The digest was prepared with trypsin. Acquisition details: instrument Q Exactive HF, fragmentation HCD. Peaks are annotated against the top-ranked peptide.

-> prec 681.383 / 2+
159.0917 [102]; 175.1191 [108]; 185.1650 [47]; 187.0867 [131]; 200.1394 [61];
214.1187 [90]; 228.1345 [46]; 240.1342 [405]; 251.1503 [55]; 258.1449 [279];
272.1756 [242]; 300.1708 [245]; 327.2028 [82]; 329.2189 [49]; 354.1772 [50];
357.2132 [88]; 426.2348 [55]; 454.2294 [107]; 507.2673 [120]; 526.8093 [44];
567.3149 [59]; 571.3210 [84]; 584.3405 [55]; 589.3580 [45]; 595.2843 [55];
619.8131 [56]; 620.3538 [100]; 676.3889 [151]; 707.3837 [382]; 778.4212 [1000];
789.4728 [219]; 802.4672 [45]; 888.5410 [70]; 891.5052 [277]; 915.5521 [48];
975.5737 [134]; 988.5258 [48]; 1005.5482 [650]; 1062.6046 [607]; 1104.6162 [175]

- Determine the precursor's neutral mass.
  Applying (m/z − 1.00728) × 2 yields 1360.751 Da.

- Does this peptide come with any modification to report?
  No modifications to list.

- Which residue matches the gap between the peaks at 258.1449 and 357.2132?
  Gap 99.0683: valine (V), residue mass 99.0684.

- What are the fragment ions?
  175.1191 = y1, 507.2673 = y4, 620.3538 = y5, 707.3837 = y6, 778.4212 = y7, 891.5052 = y8, 1005.5482 = y9, 1104.6162 = y10, 258.1449 = b3, 357.2132 = b4, 584.3405 = b6, 988.5258 = y9-NH3, 240.1342 = b3-H2O, 454.2294 = b5-NH3, 567.3149 = b6-NH3, 329.2189 = a4, 200.1394 = internal NI-CO, 214.1187 = internal VN, 228.1345 = internal NI, 327.2028 = internal IVN

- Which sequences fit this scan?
  GSIVNIASINAFR (confident, 99%)